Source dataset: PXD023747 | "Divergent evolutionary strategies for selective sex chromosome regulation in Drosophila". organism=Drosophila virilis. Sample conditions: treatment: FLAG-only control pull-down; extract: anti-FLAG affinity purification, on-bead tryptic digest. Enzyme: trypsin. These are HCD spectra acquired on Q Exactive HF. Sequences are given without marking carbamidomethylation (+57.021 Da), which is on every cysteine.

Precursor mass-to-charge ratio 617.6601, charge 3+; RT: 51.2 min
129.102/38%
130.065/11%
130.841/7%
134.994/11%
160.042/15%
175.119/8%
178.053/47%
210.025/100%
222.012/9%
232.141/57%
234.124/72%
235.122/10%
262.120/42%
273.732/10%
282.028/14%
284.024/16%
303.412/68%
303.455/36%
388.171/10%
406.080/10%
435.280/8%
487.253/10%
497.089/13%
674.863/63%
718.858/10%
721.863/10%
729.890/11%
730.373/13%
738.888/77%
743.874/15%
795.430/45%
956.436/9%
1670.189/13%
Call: NFIQGAVKQNTRFDGR
Assignment confidence: highly likely
Modifications: none
Chemical formula: C80H127N27O24
Error: +2.0 ppm
Matched intensity: 44%
Cleavages seen: 5 of 15
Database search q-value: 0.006
Species: Drosophila virilis
Stretches of unproven order: N1-F2, G5-D14
Fragment ions:
* 175.119 = y1
* 232.141 = y2
* 674.863 = y12++
* 738.888 = y13++
* 795.430 = y14++
* 262.120 = b2
* 729.890 = y13-H2O++
* 730.373 = y13-NH3++
* 234.124 = a2